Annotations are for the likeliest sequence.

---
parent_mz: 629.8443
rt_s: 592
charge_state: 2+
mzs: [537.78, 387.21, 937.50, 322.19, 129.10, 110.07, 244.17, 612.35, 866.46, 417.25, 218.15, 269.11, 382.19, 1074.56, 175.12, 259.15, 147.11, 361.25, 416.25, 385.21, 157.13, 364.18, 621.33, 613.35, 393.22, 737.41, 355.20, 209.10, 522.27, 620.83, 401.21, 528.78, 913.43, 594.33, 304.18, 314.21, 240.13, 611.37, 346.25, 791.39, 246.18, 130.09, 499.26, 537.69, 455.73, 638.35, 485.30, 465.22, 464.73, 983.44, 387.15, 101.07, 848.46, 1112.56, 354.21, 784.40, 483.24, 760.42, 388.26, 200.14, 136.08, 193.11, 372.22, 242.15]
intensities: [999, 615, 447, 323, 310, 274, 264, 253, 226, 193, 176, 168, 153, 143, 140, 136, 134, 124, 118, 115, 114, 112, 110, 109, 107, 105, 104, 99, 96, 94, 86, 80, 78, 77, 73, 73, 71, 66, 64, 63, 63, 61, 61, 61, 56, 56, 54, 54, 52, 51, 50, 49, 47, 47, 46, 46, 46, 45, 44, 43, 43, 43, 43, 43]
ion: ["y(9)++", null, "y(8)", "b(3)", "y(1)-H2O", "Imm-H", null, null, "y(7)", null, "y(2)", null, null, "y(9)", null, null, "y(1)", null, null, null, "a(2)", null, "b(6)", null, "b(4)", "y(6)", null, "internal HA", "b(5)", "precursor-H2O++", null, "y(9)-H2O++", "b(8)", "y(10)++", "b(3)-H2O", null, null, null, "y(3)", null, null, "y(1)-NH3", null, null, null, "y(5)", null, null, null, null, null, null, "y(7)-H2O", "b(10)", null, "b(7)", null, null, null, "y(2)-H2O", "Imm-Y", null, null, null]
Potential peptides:
#1 AIHAEVYEKAK: near certain
Monoisotopic mass: 1257.6717 Da
Precursor mass error: +1.8 ppm
Share of listed intensity explained: 54%
Bonds covered: 10 of 10
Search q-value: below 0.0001
Protein: Iron-sulfur cluster carrier protein (Celly_0881, F0RD26)
Residues: 64-74
Observed mass: 1257.674 Da

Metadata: Species listed for the study: Cellulophaga lytica and Pseudosulfitobacter pseudonitzschiae. Experimental condition: material: cells from agar colonies; medium: RMAR agar (1.2% agar). The peptides come from proteins digested with trypsin. Spectra were acquired by HCD fragmentation; the instrument was Orbitrap Exploris 480.